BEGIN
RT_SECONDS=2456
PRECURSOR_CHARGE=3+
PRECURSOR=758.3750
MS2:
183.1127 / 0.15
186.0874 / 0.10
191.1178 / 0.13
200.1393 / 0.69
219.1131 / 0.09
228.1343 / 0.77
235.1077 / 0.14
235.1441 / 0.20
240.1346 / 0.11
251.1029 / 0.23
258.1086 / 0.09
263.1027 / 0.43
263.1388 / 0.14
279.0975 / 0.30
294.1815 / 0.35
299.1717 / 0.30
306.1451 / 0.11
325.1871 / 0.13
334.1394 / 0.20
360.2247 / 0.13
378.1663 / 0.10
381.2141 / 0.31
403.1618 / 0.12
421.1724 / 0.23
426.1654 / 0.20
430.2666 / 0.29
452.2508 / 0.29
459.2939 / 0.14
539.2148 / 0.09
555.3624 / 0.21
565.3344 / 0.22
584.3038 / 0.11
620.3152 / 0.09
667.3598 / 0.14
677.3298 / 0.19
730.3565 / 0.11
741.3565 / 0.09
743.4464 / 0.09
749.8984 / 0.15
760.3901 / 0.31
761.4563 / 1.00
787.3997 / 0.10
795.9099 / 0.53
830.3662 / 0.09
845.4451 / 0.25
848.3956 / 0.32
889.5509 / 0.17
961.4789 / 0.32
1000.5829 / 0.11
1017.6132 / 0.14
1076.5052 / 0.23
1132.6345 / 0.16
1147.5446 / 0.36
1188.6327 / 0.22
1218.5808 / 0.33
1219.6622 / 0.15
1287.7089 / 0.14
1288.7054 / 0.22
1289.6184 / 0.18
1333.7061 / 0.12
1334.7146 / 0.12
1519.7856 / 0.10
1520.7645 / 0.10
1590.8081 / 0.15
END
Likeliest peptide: SAFDYVAGENSDQKPVLASFK
Confidence: 98%
Next best: n/a
Elemental formula: C102H153N25O34 | Calculated monoisotopic mass: 2272.1012 Da | Error: +0.9 ppm | From protein: Hydrogenase, iron-sulfur binding protein, putative (CT1248, Q8KD09) | Protein positions: 247-267
Matched peaks:
internal VAG: 228.1343
internal AGE: 258.1086
y2: 294.1815
b3: 306.1451
internal AFD: 334.1394
internal DYV: 378.1663
y3: 381.2141
b4-18: 403.1618
b4: 421.1724
internal FDY: 426.1654
y4: 452.2508
y5: 565.3344
y12^2+: 667.3598
y7-18: 743.4464
y14^2+: 760.3901
y7: 761.4563
y15-17^2+: 787.3997
y15^2+: 795.9099
y16^2+: 845.4451
y8: 889.5509
y9-17: 1000.5829
y9: 1017.6132
y10: 1132.6345
y11: 1219.6622
y12: 1333.7061
y12 isotope: 1334.7146
y14: 1519.7856
y15: 1590.8081

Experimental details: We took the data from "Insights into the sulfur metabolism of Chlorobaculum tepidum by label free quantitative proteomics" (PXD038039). The sample was sourced from Chlorobaculum tepidum TLS. Sample conditions: material: extracellular sulfur globules; time: 40 hours post incubation. Digestion: trypsin. Fragmentation: HCD.